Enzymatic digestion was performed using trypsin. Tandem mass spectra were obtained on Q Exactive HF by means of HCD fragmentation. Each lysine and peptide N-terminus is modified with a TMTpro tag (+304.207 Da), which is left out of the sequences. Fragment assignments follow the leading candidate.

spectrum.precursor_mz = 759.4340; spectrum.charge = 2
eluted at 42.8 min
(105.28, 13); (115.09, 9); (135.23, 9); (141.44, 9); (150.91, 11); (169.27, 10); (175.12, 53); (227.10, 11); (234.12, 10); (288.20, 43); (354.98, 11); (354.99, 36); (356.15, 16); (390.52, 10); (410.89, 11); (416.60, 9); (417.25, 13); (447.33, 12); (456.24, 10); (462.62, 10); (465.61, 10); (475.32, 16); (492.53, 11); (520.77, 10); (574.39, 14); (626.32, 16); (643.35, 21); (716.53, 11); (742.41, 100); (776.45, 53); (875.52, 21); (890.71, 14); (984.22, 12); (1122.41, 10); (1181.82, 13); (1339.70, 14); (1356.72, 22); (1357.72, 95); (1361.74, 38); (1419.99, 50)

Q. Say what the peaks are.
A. 175.12 = y1; 288.20 = y2; 417.25 = y3; 643.35 = y5; 742.41 = y6; 475.32 = b2; 574.39 = b3; 776.45 = b5; 875.52 = b6; 626.32 = y5-NH3; 447.33 = a2; 227.10 = int PE; 356.15 = int PEE

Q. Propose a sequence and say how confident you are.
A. GLVSDVPEELR (confidence 99%)

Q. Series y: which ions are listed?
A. y1, y2, y3, y5 and y6.

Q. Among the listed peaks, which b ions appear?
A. b2, b3, b5 and b6.

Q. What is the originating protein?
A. Prominin-2 (Prom2, Q3UUY6), residues 199 to 209.